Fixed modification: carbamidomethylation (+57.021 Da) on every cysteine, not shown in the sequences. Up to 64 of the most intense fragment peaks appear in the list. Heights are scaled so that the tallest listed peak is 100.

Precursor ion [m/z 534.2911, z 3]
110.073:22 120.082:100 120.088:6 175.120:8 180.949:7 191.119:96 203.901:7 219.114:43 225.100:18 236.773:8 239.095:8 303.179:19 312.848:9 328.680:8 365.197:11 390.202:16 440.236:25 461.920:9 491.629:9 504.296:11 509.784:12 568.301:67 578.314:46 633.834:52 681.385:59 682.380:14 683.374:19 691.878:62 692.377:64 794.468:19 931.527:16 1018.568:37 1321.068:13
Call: AFVQHSHLIQHQR (confidence 99%)
Mods: none
Elemental formula: C71H109N25O18
Error: +8.3 ppm
Share of listed intensity explained: 84%
Bonds covered: 10 of 12
Source protein: Zinc finger protein 250 (ZNF250, P15622)
Species: Homo sapiens
Annotation:
175.120: y1
303.179: y2
440.236: y3
568.301: y4
681.385: y5
794.468: y6
931.527: y7
1018.568: y8
509.784: y8 2+
578.314: y9 2+
691.878: y11 2+
219.114: b2
633.834: y10-NH3 2+
191.119: a2
225.100: int. HS
365.197: int. VQH
110.073: imm. H
120.082: imm. F
692.377: y11 2+ M+1

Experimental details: The sample under study is from Homo sapiens. Digested with trypsin. Dissociation method: HCD.